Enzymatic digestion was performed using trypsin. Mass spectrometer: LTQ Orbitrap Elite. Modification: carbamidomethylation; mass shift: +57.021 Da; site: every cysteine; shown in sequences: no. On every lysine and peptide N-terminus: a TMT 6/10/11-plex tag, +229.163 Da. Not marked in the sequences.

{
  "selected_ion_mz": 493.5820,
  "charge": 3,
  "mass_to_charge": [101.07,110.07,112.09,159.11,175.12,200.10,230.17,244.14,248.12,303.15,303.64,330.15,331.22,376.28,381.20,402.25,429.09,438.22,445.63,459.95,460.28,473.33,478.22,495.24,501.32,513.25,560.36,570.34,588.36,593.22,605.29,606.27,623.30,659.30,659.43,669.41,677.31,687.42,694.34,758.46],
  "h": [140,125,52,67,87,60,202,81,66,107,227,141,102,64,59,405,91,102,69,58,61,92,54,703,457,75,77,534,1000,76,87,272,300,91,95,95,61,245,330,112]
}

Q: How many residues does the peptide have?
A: Number of residues: 12.

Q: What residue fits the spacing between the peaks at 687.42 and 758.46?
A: The separation is 71.04, consistent with alanine (A) at residue mass 71.04.

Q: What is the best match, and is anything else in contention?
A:
1) TAVSVAQGGHS[Phospho]R: 0.99

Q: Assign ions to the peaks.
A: immonium Q at 101.07 | immonium H at 110.07 | immonium R-17 at 112.09 | y1 at 175.12 | AQ internal at 200.10 | tag ion at 230.17 | y2-98 at 244.14 | y5-98(2+) at 248.12 | b1 at 331.22 | y3-98 at 381.20 | b2 at 402.25 | y4-98 at 438.22 | a3 at 473.33 | y5-98 at 495.24 | b3 at 501.32 | a4 at 560.36 | b4-18 at 570.34 | b4 at 588.36 | y5 at 593.22 | y6-98 at 623.30 | a5 at 659.43 | b5-18 at 669.41 | b5 at 687.42 | y7-98 at 694.34 | b6 at 758.46